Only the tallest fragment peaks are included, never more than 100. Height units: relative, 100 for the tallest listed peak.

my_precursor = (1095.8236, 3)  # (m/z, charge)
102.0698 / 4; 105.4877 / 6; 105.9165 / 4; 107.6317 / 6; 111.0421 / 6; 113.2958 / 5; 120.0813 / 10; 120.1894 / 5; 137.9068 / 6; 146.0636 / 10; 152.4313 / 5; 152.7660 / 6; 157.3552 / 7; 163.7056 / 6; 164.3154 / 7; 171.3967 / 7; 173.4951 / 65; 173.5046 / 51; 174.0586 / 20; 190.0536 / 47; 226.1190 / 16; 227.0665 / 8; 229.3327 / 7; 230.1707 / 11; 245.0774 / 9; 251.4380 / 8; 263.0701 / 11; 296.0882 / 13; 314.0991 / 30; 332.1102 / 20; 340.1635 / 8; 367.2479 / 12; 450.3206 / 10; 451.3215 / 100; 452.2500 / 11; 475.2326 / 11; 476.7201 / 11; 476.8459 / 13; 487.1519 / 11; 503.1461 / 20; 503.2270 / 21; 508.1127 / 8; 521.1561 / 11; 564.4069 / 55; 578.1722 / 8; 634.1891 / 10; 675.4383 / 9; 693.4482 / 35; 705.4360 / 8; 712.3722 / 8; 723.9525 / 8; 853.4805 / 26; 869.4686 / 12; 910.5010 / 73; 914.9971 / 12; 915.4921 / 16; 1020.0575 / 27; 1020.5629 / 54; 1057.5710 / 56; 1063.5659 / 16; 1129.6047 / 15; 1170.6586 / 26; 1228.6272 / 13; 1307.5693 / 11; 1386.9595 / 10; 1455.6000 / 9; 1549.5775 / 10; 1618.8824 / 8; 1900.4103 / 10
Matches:
- (+42.01)-M(+15.99)EDSMDM(+15.99)DMSPLRPQNYLFGC(+57.02)ELK(+304.21) (prob. 45%)
- (+42.01)-M(+15.99)EDSMDMDM(+15.99)SPLRPQNYLFGC(+57.02)ELK(+304.21) (prob. 45%)
- (+42.01)-M(+15.99)EDSM(+15.99)DMDMSPLRPQNYLFGC(+57.02)ELK(+304.21) (prob. 5%)
Assigned peaks (first sequence):
y1: 451.3215
y5: 910.5010
y6: 1057.5710
y2: 564.4069
y14++ 13C: 1020.5629
b1: 190.0536
y3: 693.4482
internal EDS-H2O: 314.0991
y14++: 1020.0575
y4: 853.4805
y7: 1170.6586
internal PQNY: 503.2270
b4-H2O: 503.1461
internal EDS: 332.1102
internal PQ: 226.1190
y12++ 13C: 915.4921
internal PLR: 367.2479
y12++: 914.9971
b4: 521.1561
internal DM(+15.99): 263.0701
b5-H2O: 634.1891
imm. F: 120.0813
y3-H2O: 675.4383
internal ED: 245.0774
internal PQN: 340.1635
internal ED-H2O: 227.0665

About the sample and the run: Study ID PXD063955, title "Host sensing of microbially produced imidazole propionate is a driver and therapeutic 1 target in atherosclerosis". The sample was obtained from Mus musculus. Digest: trypsin. Instrument = Orbitrap Fusion; fragmentation = HCD.